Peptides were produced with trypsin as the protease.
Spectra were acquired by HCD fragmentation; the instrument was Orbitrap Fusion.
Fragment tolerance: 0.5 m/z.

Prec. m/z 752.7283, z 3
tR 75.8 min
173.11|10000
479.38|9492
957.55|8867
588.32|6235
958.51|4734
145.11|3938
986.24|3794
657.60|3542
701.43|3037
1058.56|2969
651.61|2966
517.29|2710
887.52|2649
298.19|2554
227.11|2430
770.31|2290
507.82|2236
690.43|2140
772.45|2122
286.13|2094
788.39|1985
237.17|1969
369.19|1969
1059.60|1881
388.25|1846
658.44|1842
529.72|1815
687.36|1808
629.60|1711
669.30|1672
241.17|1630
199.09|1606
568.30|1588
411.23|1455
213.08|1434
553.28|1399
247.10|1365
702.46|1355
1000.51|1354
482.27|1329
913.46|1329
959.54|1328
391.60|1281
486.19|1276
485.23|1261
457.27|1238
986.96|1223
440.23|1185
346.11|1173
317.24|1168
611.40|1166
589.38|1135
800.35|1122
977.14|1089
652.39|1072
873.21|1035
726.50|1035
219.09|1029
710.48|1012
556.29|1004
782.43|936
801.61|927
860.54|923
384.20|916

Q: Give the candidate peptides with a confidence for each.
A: TALPEAAAQTMLTPGIHAAYTK
Chance of being right: 0.99
Close rivals: none

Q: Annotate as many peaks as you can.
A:
411.23: y3
482.27: y4
553.28: y5
690.43: y6
860.54: y8
957.55: y9
479.38: y9^2+
1058.56: y10
873.21: y17^2+
986.24: y19^2+
657.60: y19^3+
173.11: b2
286.13: b3
145.11: a2
958.51: y9 isotope
1059.60: y10 isotope

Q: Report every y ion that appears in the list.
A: y3, y4, y5, y6, y8, y9, y10, y17 and y19.

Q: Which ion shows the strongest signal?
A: m/z 173.11 is b2: the first 2 residues (TA), charge 1+.